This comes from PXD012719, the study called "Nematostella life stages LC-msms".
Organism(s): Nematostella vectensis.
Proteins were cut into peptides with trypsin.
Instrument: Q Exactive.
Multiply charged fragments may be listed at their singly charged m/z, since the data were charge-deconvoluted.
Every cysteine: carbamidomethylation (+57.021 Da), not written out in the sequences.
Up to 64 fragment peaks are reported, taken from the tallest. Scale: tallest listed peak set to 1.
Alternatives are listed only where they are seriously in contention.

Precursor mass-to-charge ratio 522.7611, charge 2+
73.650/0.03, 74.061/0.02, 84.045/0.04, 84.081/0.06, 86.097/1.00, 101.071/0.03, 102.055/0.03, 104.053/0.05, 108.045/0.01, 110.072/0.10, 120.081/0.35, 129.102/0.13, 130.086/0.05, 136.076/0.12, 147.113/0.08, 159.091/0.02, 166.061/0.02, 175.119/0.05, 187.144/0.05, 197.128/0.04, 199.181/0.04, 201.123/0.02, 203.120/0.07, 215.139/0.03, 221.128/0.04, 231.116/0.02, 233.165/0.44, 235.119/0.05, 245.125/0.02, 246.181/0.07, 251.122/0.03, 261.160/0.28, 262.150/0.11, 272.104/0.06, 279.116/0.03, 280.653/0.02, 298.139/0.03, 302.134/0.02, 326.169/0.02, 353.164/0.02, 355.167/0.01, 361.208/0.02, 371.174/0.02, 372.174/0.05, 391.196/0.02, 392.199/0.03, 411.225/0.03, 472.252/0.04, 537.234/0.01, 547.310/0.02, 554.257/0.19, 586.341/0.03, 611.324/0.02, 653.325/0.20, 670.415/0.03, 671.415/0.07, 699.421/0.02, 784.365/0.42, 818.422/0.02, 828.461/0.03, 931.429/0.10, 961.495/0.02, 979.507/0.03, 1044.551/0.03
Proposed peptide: IFMVYESR (prob. 0.99)
PTMs: none
Molecular formula: C48H73N11O13S
Matched intensity: 70%
Backbone bonds with an ion: 7 of 7
Assigned peaks: 84.05: immonium E-H2O | 86.10: immonium L/I | 102.06: immonium E | 104.05: immonium M | 120.08: immonium F | 136.08: immonium Y | 175.12: y1 | 203.12: internal MV-CO | 231.12: internal MV | 233.17: a2 | 245.13: y2-NH3 | 251.12: internal FM-CO | 261.16: b2 | 262.15: y2 | 279.12: internal FM | 391.20: y3 | 392.20: b3 | 537.23: y4-NH3 | 554.26: y4 | 653.33: y5 | 784.37: y6 | 931.43: y7